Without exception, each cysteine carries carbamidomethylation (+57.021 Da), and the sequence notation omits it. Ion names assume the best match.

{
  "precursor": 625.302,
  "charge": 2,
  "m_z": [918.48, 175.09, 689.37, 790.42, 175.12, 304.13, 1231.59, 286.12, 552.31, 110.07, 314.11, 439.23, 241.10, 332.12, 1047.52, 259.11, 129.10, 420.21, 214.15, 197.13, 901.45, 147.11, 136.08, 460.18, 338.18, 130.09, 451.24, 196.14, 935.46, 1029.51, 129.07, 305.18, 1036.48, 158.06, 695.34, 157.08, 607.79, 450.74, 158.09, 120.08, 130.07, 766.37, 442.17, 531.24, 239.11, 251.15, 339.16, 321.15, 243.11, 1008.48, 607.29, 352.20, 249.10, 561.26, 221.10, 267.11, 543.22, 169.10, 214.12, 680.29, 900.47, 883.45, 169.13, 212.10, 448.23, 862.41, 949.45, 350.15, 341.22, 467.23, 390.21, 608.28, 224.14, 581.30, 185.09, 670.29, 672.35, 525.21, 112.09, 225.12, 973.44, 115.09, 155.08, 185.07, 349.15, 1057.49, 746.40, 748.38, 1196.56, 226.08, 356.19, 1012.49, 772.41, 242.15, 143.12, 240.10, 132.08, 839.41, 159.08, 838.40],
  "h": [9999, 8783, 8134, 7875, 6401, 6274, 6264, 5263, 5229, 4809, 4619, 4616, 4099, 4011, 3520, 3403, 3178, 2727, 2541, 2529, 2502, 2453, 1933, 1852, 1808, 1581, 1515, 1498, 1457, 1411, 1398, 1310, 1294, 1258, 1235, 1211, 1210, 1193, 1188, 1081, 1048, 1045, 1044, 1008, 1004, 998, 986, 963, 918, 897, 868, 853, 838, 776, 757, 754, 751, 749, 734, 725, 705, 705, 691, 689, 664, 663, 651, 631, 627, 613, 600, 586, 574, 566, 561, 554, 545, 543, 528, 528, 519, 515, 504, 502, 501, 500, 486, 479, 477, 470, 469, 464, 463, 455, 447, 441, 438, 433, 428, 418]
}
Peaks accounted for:
- y1 +R, 175.12
- y3 +WS, 448.23
- y6 +NSV, 748.38
- y7 +N, 862.41
- y8 +S, 949.45
- y9 +S, 1036.48
- b2 +VN, 214.12
- y1-17, 158.09
- immonium R-17, 112.09
Top hit: VNSSNNSVWSR
Certainty: 90%
Also possible: -
Elemental formula: C51H80N18O19; Monoisotopic mass: 1248.5847 Da; Share of listed intensity explained: 7%; Bond coverage: 6 of 10; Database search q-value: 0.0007; Source protein: Nuclear cap-binding protein subunit 3 (LOC118266595, A0A9R0D0F9); Residues: 400-410; Measured neutral mass: 1248.589 Da; Order not shown by the fragments: V1-N2, N6-V8, W9-S10

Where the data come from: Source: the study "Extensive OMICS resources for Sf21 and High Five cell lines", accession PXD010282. Organisms in this study: Spodoptera frugiperda and Trichoplusia ni. Digestion protease: trypsin. Multiply charged fragments may be listed at their singly charged m/z, since the data were charge-deconvoluted.